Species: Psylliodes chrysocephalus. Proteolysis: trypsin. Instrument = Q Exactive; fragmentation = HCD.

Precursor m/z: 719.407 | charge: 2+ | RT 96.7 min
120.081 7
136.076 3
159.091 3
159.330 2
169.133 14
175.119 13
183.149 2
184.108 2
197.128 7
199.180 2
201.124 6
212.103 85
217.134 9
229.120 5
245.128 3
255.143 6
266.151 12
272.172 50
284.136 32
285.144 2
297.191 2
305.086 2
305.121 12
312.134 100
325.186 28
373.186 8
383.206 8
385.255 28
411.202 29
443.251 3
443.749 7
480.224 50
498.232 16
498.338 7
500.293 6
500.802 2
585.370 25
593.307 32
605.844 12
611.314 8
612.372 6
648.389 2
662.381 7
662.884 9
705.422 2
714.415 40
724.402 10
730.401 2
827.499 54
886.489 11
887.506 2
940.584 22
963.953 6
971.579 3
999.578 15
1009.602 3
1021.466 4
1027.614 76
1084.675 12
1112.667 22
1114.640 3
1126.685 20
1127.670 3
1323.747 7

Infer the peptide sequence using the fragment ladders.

The precursor, m/z 719.407 with charge state 2+, has neutral mass 1436.799 Da.

y series, C-terminal end first, starting from the mass of water plus a proton (19.018):
y1 175.119: +156.101 = R
y2 272.172: +97.053 = P
y3 385.255: +113.083 = L/I
y4 498.338: +113.083 = L/I
y5 585.370: +87.032 = S
y6 714.415: +129.045 = E
y7 827.499: +113.084 = L/I
y8 940.584: +113.085 = L/I
y9 1027.614: +87.030 = S
y10 1126.685: +99.071 = V
Step from the last y ion to MH+: 311.12 = an unresolved gap

b series read N-terminus first; origin at a proton (1.007):
b ion 312.134: +311.127 = an unresolved gap
b ion 411.202: +99.068 = V
b ion 498.232: +87.030 = S
b ion 611.314: +113.082 = L/I
b ion 724.402: +113.088 = L/I

That gives <311.127>VSLLESLLPR; these steps do not settle the rest. Each L may be isoleucine.

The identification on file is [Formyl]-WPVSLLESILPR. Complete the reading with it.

[Formyl]-WP accounts for the 311.127 gap (calc. 311.127).
Its calculated mass is 1436.803 Da, and the precursor gives 1436.799.

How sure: high
Matched peaks:
175.119 y1
272.172 y2
385.255 y3
498.338 y4
585.370 y5
714.415 y6
827.499 y7
940.584 y8
1027.614 y9
1126.685 y10
612.372 y11++
312.134 b2
411.202 b3
498.232 b4
611.314 b5
724.402 b6
255.143 y2-NH3
1009.602 y9-H2O
480.224 b4-H2O
593.307 b5-H2O
284.136 a2
383.206 a3
169.133 internal PV-CO
197.128 internal PV
201.124 internal SL
443.251 internal SLLE
159.091 immonium W